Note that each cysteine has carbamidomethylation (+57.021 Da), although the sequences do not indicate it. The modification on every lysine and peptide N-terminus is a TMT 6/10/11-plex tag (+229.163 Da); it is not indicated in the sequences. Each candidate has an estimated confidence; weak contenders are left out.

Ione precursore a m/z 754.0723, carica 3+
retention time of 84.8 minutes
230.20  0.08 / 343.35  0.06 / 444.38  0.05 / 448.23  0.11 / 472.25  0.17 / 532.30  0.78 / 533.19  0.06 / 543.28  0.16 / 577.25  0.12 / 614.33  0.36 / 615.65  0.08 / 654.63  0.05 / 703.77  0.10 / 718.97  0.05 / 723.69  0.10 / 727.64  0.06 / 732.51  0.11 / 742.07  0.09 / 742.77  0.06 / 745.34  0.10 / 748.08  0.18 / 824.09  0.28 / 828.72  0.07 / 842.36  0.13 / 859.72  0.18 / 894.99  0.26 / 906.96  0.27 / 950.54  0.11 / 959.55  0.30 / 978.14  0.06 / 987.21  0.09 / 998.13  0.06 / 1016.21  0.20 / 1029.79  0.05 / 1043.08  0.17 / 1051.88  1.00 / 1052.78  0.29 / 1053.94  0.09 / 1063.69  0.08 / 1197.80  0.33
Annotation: 343.35 b1+ | 444.38 a2+ | 448.23 y3+ | 472.25 b2+ | 532.30 y6++ | 543.28 b3+ | 577.25 y4+ | 614.33 b4+ | 718.97 y10++ | 748.08 precursor-H2O+++ | 824.09 y12++ | 842.36 b12++ | 859.72 y13++ | 894.99 y14++ | 906.96 b13++ | 950.54 b8-H2O+ or y15-H2O++ | 959.55 y15++ | 978.14 b14-H2O++ | 987.21 b14++ | 1063.69 y6+
Proposed sequence: LEAAPLSGNDKEECLR
Posterior probability: 0.99
Could also be: nothing close
Monoisotopic mass: 2259.1935 Da
Cleavages seen: 9 of 15
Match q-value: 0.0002
Observed mass: 2259.195 Da
Stretches of unproven order: P5-L6, S7-D10, K11-E12, L15-R16

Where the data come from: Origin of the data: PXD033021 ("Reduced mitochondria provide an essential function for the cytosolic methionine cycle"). Source species: Paratrimastix pyriformis. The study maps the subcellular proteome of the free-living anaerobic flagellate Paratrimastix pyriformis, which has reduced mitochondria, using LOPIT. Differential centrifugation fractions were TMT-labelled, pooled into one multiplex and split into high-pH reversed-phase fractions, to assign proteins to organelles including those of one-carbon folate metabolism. Digestion of the proteins employed trypsin. The mass spectrometer used was Orbitrap Fusion, with CID as the fragmentation method. The fragment scans are low resolution (about ±0.5 m/z).